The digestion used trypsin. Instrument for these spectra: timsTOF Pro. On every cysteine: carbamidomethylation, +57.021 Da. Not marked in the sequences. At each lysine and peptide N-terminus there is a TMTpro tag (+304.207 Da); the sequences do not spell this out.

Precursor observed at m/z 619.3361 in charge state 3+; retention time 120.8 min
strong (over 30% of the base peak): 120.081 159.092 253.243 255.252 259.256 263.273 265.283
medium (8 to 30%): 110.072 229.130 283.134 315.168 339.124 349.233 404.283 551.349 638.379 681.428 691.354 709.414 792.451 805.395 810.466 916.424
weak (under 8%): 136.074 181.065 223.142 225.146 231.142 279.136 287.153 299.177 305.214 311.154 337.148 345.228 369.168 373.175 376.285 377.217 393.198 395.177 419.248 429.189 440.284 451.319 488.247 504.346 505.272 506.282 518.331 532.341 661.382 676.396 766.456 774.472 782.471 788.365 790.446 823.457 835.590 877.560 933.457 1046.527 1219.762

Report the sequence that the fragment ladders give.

With a charge of 3+, the precursor at m/z 619.3361 amounts to 1854.986 Da as a neutral molecule.

From a start of water plus a proton (19.018), the y ions read from the C-terminal end:
y 377.217: +358.199 = an unresolved gap
y 505.272: +128.055 = Q
y 691.354: +186.082 = W
y 805.395: +114.041 = N
y 933.457: +128.062 = Q
y 1046.527: +113.070 = L/I
Mass difference, last y ion to MH+: 809.47 = an unresolved gap

Beginning at a proton (1.007), read the b ions from the N-terminus:
b1 404.283: +403.276 = V with the terminal +304.21
b2 551.349: +147.066 = F
b3 638.379: +87.030 = S
b4 709.414: +71.035 = A
b5 810.466: +101.052 = T

Reading, N- to C-terminus: VFSATLQNWQ(358.199 Da) (unresolved stretches are given as masses). L is written for L/I.

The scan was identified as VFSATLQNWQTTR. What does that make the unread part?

358.199 = TTR (calculated 358.196)
The whole peptide comes to 1854.991 Da, against 1854.986 measured.

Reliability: near certain
Peak identities: {"y3": 377.217, "y4": 505.272, "y5": 691.354, "y6": 805.395, "y7": 933.457, "y8": 1046.527, "b1": 404.283, "b2": 551.349, "b3": 638.379, "b4": 709.414, "b5": 810.466, "y4-NH3": 488.247, "y6-NH3": 788.365, "y7-NH3": 916.424, "b5-H2O": 792.451, "a1": 376.285, "a4": 681.428, "a5": 782.471, "int QNW": 429.189, "immonium F": 120.081, "immonium W": 159.092, "intact tag": 305.214}